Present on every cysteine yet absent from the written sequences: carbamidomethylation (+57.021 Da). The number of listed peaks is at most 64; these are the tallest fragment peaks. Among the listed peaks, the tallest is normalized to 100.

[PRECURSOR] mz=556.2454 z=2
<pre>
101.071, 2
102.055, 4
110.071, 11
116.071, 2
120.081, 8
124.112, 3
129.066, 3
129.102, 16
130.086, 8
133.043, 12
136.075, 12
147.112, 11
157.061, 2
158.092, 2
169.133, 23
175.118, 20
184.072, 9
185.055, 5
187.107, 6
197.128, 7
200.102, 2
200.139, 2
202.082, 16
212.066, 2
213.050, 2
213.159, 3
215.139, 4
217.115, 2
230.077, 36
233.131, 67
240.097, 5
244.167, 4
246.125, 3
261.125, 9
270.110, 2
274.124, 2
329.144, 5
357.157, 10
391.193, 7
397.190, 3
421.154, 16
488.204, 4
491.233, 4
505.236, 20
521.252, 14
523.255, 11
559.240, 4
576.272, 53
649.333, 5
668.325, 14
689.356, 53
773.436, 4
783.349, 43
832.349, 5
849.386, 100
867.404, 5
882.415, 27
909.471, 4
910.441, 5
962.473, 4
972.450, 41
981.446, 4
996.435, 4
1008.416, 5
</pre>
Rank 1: NDVDFSEASK
Certainty: strong
PTMs: none
Chemical formula: C46H70N12O20
Matched intensity: 26%
Bond coverage: 5 of 9
Protein's organism: Drosophila melanogaster
Observed mass: 1110.476 Da
Identified fragments: [(147.112, "y1"), (521.252, "y5"), (668.325, "y6"), (783.349, "y7"), (882.415, "y8"), (230.077, "b2"), (329.144, "b3"), (129.102, "y1-18"), (130.086, "y1-17"), (217.115, "y2-17"), (212.066, "b2-18"), (213.050, "b2-17"), (202.082, "a2"), (102.055, "immonium E"), (120.081, "immonium F")]
Likely co-fragmented peptide: M(ox)LCLANSER, charge 2, m/z 555.26; its peaks: y1 175.118, b2 261.125, y3 391.193, b3 421.154, y4 505.236, y5 576.272, y6 689.356, y7 849.386, y8 962.473

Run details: The sample material stems from Drosophila melanogaster. The sample: strain: w1118; material: sperm from seminal vesicles; time: 7 days old; medium: cornmeal medium. The protease here was trypsin. Acquired on Q Exactive.